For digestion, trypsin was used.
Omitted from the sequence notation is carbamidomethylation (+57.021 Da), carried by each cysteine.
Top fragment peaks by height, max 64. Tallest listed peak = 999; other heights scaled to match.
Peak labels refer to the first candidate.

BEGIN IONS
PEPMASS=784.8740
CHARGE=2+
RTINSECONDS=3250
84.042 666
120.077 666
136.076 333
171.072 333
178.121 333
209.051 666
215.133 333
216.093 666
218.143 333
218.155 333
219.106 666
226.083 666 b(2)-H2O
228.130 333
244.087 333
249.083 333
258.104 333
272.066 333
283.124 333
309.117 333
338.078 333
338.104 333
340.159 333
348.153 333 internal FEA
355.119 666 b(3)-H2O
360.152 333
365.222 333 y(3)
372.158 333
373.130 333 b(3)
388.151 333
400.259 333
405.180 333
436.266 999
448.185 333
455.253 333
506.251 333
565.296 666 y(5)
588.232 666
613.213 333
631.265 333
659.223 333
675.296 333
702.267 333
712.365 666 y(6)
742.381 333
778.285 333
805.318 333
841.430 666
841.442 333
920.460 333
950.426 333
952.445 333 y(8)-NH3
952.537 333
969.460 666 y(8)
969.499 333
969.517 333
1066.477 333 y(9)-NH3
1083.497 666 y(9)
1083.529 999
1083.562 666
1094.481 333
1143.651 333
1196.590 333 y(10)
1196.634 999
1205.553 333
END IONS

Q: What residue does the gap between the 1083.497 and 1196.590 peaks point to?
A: The residue matching the gap of 113.093 is leucine or isoleucine (L/I), residue mass 113.084.

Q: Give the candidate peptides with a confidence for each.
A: ENELNQEFEAFAK, probability 99%

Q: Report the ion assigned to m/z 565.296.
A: Peak at m/z 565.296, assigned y(5): the last 5 residues (EAFAK), charge 1+.

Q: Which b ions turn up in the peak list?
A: b3.

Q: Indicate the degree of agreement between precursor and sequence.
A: A theoretical m/z of 784.8650 puts the error at +11.5 ppm.

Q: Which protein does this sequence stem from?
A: ATP F0F1 synthase subunit B (DB721_05910, A0A2T6SUK7, Helicobacter pylori), residues 98 to 110; the same sequence is also encoded elsewhere (other genes: 34).